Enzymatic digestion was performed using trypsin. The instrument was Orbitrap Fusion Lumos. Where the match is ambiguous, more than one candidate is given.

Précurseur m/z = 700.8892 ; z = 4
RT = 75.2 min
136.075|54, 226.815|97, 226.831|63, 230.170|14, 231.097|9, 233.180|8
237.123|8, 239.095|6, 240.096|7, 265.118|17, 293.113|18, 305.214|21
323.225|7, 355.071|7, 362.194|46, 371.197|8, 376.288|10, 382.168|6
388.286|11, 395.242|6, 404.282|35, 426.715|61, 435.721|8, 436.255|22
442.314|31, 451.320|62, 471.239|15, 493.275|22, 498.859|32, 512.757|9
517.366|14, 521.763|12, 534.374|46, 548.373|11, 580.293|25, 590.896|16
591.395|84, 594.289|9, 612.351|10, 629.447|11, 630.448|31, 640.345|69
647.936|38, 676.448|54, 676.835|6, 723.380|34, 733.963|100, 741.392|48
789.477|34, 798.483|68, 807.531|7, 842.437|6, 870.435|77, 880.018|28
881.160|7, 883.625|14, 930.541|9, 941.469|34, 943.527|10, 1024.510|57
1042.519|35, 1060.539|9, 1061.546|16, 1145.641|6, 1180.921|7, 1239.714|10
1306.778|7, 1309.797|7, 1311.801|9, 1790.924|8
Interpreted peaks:
136.075: imm Y
231.097: int TE
237.123: int TY-28
265.118: int TY
293.113: int YE
305.214: intact tag
436.255: b1
442.314: y2^2
451.320: y1
493.275: b2
498.859: y3^2
534.374: y4^2
591.395: y5^2
612.351: a3
640.345: b3
647.936: y6^2
676.448: y7^2
723.380: b4-18
733.963: y8^2
741.392: b4
789.477: y9-18^2
798.483: y9^2
842.437: a5
870.435: b5
880.018: y10^2
883.625: y2
930.541: y11^2
941.469: b6
1024.510: b7-18
1042.519: b7
1145.641: y15-18^2
Suggested sequence: (+304.21)-MGFTEATYEN(+0.98)GINALK(+304.21)K(+304.21) [99%]
Elemental formula: C107[13C]21H205N23[15N]6O37S
Calculated monoisotopic mass: 2799.5299 Da
Precursor mass error: -0.8 ppm
Intensity explained: 64%
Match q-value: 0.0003
Observed mass: 2799.528 Da